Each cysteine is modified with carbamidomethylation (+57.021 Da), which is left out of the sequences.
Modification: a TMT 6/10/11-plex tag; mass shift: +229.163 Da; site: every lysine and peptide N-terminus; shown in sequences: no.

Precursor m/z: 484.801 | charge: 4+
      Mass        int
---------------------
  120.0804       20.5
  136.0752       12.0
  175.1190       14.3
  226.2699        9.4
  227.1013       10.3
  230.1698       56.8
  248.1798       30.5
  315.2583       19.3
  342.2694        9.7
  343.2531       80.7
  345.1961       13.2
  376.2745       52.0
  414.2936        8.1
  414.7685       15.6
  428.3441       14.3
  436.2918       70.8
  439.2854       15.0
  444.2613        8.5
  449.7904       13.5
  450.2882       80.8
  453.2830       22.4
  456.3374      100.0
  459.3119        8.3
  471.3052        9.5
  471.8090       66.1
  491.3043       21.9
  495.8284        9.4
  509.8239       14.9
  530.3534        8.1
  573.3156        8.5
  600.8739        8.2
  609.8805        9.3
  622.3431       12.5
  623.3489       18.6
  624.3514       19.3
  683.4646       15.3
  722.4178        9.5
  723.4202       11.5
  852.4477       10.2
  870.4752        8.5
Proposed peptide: KGNFILSAGVDK
Posterior probability: 0.90
Modified residues: only the fixed ones
Monoisotopic mass: 1935.1762 Da
Matched intensity: 22%
From protein: F-box-like/WD repeat-containing protein TBL1XR1 (TBL1XR1, Q9BZK7)
Protein positions: 277-288
Organism: Homo sapiens
Order not shown by the fragments: K1-F4, L6-S7, A8-V10
Peak assignments:
  230.1698 cleaved tag
  376.2745 y1
  453.2830 b4^2+
  491.3043 y2
  120.0804 immonium F
  509.8239 b5^2+
  609.8805 b7^2+
  600.8739 b7-H2O^2+

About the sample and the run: Organism(s): Homo sapiens. The sample: strain: SaOS-2; material: osteosarcoma cells; tmt mix: MST4 overexpression and empty vector control, three replicates each. The digestion used trypsin. Spectra were recorded on Orbitrap Fusion using HCD fragmentation.